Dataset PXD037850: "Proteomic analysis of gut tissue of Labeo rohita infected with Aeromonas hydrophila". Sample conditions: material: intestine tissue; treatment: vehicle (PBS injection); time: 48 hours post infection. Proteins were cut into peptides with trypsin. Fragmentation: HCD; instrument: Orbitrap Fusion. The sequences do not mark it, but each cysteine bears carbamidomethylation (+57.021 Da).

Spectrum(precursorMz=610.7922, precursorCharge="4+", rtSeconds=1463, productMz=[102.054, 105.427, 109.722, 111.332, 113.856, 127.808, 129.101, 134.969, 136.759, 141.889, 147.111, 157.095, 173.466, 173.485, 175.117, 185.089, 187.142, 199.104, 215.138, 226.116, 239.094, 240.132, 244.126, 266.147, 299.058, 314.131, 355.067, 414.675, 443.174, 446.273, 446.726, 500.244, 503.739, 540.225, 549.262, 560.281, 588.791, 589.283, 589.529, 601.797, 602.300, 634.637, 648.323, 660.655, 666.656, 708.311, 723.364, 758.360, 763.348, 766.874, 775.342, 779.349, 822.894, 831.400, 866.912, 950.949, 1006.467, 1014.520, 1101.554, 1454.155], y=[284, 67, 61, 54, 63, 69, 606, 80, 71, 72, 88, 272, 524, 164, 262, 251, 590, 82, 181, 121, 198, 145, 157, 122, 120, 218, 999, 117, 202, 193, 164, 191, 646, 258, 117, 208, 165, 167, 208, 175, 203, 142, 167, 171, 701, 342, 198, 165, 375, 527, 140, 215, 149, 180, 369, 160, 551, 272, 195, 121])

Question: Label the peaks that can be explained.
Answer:
m/z 147.11: y1
m/z 1014.52: y8
m/z 1101.55: y9
m/z 723.36: y12^2
m/z 766.87: y13^2
m/z 831.40: y14^2
m/z 866.91: y15^2
m/z 950.95: y17^2
m/z 666.66: y18^3
m/z 185.09: b2
m/z 314.13: b3
m/z 443.17: b4
m/z 540.23: b5
m/z 708.31: b7
m/z 779.35: b8
m/z 129.10: y1-H2O
m/z 758.36: y13-NH3^2
m/z 157.10: a2
m/z 240.13: internal PAA
m/z 266.15: internal PPA
m/z 102.05: imm. E

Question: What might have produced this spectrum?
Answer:
1) SPEEPPAAESSEKSPEQEQQKK [98%]

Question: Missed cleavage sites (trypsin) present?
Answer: missed=2; after K13 and K21.

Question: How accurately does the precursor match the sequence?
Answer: Computed m/z 610.7923, giving -0.2 ppm error.

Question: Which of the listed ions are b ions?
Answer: b2, b3, b4, b5, b7 and b8.